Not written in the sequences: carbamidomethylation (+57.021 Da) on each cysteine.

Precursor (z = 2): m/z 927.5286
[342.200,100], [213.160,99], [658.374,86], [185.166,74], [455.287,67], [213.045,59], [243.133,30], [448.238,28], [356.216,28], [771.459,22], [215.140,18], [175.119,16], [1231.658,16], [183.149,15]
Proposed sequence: VLELIVADTELPITEAK 0.90
Molecular formula: C84H144N18O28
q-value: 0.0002
Precursor neutral mass: 1853.043 Da
Residues whose order the peaks leave open: V1-L2, I5-E10, P12-I13, T14-K17
Assigned peaks: 185.166 -> a2, 213.160 -> b2, 215.140 -> internal IT, 243.133 -> internal LE, 342.200 -> b3, 356.216 -> internal LEL, 448.238 -> y4, 455.287 -> b4, 658.374 -> y6, 771.459 -> y7

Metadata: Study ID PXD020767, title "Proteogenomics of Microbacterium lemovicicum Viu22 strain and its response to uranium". The sample was taken from Microbacterium sp. LEw-1055. The sample: strain: Viu22. Protease used: trypsin. Mass spectrometer: Q Exactive HF.